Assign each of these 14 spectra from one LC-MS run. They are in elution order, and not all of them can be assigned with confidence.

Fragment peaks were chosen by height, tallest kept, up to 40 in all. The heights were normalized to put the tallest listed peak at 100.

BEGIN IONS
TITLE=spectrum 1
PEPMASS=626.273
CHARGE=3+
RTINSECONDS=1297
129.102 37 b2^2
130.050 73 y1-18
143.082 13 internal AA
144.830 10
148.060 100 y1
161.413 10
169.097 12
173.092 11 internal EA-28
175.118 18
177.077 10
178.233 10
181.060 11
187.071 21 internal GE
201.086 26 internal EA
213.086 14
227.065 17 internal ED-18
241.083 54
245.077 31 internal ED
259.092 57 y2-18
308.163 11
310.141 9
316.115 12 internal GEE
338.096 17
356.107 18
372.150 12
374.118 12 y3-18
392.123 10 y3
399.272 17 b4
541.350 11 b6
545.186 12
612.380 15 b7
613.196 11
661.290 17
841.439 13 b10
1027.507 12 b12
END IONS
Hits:
#1 KKAAAAAGGDGEEAEEDEE: 90%
Calculated monoisotopic mass: 1875.7970 Da
Matched intensity: 66%

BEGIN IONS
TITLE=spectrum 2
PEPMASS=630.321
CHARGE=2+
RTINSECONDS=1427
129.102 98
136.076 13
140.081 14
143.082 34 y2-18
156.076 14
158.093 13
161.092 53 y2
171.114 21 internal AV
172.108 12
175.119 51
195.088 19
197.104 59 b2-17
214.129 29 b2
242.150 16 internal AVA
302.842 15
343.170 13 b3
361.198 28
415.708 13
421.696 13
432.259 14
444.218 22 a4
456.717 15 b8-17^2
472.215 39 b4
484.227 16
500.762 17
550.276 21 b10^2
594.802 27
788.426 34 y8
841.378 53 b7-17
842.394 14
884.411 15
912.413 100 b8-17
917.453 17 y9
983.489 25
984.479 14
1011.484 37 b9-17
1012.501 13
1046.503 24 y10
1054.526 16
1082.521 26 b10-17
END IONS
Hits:
#1 GREETREAVAAA: 90%
Calculated monoisotopic mass: 1258.6266 Da
Matched intensity: 56%

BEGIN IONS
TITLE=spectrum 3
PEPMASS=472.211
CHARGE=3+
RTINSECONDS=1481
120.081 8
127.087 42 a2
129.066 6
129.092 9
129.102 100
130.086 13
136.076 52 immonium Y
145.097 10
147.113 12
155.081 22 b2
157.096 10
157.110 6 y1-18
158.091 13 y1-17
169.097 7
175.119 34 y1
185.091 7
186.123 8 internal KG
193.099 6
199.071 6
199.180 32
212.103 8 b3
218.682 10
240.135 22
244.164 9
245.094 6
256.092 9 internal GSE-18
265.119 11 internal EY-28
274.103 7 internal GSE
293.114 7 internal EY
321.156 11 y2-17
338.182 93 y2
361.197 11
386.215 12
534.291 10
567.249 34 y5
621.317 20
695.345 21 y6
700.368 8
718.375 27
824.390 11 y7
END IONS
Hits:
#1 GPGSEYEKGGDYR: 99%
Calculated monoisotopic mass: 1413.6161 Da
Matched intensity: 52%

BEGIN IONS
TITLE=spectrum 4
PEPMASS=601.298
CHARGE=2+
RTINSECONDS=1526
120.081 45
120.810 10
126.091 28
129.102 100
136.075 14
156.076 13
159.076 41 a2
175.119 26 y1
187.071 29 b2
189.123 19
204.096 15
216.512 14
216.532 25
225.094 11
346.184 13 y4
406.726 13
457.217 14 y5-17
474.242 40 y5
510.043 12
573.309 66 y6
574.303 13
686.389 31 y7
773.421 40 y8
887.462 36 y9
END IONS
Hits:
#1 DAQNSIVQGGGR: 99%
Calculated monoisotopic mass: 1200.5847 Da
Matched intensity: 50%

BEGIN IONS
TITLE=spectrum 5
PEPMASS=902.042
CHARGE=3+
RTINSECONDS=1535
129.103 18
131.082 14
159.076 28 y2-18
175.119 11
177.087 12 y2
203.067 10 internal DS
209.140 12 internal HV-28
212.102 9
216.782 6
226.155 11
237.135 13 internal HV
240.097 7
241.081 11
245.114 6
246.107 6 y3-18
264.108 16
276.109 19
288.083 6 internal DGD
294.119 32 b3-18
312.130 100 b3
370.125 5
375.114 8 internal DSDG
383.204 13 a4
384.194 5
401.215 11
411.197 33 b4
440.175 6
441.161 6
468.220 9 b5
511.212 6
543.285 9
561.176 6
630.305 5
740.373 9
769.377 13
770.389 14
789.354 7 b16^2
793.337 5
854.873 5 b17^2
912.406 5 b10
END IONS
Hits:
#1 SSHVGSSGVNAGHRDEMTADSDGDASAS: 90%
Calculated monoisotopic mass: 2703.1063 Da
Matched intensity: 57%

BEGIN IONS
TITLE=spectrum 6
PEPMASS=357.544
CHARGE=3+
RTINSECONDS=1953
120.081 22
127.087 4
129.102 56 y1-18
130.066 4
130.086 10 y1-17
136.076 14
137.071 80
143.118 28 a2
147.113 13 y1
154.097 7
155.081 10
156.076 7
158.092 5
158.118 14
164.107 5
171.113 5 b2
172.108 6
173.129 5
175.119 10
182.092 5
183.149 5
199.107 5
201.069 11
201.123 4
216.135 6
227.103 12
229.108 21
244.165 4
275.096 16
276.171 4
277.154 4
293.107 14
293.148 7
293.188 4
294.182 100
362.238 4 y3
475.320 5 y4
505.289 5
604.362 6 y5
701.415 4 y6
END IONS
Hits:
#1 GLQAPELSKK: 90%
Calculated monoisotopic mass: 1069.6132 Da
Matched intensity: 24%

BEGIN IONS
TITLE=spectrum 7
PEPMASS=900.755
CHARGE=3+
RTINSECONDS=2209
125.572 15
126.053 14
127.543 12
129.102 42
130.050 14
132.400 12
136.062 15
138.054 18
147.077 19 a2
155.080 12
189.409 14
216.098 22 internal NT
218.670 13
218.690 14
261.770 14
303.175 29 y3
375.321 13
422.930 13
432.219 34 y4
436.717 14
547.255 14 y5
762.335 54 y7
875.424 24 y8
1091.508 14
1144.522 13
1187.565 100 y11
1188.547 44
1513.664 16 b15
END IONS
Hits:
#1 SSGANTPRPESDNVTPSQLSQDEGAR: 60%

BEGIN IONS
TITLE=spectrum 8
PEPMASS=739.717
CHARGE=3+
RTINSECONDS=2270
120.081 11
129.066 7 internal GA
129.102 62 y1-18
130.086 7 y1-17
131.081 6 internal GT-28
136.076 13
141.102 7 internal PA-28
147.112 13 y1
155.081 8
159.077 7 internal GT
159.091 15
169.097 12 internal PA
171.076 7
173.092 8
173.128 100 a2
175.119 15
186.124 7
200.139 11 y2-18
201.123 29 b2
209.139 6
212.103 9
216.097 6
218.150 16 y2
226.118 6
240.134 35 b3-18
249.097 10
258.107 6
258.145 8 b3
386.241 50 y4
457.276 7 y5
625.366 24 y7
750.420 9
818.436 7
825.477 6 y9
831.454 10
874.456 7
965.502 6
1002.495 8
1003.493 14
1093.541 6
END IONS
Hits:
#1 SLGTSSTSDTQGAKASLPAAPAAK: 90%
Calculated monoisotopic mass: 2216.1285 Da
Matched intensity: 68%

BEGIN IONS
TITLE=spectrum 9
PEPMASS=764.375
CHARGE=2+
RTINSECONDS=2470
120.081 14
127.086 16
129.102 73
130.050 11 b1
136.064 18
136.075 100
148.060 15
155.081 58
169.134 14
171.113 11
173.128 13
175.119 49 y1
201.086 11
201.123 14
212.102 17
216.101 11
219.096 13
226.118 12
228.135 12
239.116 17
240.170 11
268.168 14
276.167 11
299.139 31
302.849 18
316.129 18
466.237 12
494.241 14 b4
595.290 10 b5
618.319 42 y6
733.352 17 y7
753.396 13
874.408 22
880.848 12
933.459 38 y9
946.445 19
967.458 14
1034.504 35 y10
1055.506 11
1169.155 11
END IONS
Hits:
#1 (+42.01)-SLNHTSLDAAATER: 90%
Calculated monoisotopic mass: 1526.7325 Da
Matched intensity: 25%

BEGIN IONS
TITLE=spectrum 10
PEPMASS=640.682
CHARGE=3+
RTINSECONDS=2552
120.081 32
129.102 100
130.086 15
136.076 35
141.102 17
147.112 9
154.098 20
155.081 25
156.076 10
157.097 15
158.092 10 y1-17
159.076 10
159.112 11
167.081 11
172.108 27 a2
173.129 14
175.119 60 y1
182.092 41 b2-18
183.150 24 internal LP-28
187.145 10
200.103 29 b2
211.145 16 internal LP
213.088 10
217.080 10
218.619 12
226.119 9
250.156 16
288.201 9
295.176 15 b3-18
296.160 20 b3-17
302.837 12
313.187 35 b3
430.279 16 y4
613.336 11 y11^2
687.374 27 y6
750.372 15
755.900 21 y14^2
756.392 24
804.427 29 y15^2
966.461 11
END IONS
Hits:
#1 QALPPSTPARVDQEALAR: 90%
Calculated monoisotopic mass: 1919.0225 Da
Matched intensity: 45%

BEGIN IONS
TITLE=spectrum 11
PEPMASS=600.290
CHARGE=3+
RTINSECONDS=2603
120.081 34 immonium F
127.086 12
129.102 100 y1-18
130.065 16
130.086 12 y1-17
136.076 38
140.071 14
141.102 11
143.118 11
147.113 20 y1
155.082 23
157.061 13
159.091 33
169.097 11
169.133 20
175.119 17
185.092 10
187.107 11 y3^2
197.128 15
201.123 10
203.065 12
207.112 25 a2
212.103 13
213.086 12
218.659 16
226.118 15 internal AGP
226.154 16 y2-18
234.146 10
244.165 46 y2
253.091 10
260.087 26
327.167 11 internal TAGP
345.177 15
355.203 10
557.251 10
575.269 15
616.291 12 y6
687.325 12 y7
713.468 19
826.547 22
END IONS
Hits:
#1 SFVSHDLTAGPAGDAEPK: 90%
Calculated monoisotopic mass: 1797.8533 Da
Matched intensity: 41%

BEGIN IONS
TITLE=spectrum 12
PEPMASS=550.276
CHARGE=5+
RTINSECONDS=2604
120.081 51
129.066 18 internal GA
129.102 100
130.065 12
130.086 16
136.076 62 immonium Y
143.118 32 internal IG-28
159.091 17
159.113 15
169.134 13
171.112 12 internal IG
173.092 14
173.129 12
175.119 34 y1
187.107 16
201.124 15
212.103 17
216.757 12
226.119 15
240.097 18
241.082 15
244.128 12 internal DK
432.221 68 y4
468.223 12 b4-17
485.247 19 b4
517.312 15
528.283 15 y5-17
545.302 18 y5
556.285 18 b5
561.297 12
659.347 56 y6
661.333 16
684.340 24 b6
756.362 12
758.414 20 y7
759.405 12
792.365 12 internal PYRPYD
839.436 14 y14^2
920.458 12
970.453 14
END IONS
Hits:
#1 AQREAQEQEPYRPYDKVNIGAER: 90%
Calculated monoisotopic mass: 2746.3423 Da
Matched intensity: 50%

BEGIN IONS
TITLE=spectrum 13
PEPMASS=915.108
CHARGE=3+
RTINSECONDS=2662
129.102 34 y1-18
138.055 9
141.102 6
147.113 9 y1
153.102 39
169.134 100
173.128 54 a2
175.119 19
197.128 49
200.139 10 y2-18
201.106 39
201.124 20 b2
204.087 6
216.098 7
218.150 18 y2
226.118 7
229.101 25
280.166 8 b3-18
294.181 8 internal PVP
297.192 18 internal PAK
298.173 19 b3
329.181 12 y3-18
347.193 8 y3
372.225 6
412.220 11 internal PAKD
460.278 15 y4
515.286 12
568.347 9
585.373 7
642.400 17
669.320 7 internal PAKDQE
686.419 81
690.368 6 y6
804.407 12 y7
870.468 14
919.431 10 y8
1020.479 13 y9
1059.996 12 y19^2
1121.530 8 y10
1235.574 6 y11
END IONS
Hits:
#1 TVPVPMPAKDQENTNTTDNTELEAK: 99%
Calculated monoisotopic mass: 2742.3018 Da
Matched intensity: 41%

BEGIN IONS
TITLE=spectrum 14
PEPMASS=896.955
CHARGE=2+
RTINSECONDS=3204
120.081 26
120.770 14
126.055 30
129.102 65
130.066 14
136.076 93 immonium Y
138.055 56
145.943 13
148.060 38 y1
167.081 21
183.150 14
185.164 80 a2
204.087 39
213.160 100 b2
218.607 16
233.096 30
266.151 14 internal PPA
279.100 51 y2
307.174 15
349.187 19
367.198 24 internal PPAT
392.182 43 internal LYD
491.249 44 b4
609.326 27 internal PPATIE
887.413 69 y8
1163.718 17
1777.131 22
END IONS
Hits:
#1 VLYDISSKPPATIEME: 90%
Calculated monoisotopic mass: 1791.8965 Da
Matched intensity: 59%

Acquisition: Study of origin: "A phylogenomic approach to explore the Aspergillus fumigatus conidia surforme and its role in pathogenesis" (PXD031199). Conditions of this sample: material: conidial surface peptides (trypsin shaving); medium: potato dextrose agar. The peptides result from digestion with trypsin. Which instrument? Q Exactive HF.